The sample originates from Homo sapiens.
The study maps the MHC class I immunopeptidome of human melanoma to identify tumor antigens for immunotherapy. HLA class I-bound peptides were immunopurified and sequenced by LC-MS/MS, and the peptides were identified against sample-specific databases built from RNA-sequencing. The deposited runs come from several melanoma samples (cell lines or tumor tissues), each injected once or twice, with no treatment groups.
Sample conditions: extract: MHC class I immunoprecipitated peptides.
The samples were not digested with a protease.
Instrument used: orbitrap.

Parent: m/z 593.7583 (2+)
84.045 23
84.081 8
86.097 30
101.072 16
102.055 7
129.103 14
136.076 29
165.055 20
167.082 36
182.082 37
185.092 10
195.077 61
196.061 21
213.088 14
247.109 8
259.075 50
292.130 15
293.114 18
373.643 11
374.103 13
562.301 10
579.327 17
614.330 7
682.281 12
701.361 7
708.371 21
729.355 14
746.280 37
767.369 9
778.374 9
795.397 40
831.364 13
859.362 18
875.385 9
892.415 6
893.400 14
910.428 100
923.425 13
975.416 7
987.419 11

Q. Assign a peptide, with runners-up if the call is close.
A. EM[Oxidation]DSERLQY
ID confidence: 99%

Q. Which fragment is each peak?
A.
  182.082 y1
  579.327 y4
  708.371 y5
  795.397 y6
  910.428 y7
  292.130 y2-H2O
  293.114 y2-NH3
  562.301 y4-NH3
  778.374 y6-NH3
  892.415 y7-H2O
  893.400 y7-NH3
  213.088 b2-CH4SO
  259.075 b2-H2O
  374.103 b3-H2O
  746.280 b6-H2O
  373.643 b6-H2O 2+
  859.362 b7-H2O
  987.419 b8-H2O
  102.055 a1
  84.045 imm. E-H2O
  86.097 imm. L/I
  101.072 imm. Q
  136.076 imm. Y

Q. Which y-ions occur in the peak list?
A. y1, y4, y5, y6 and y7.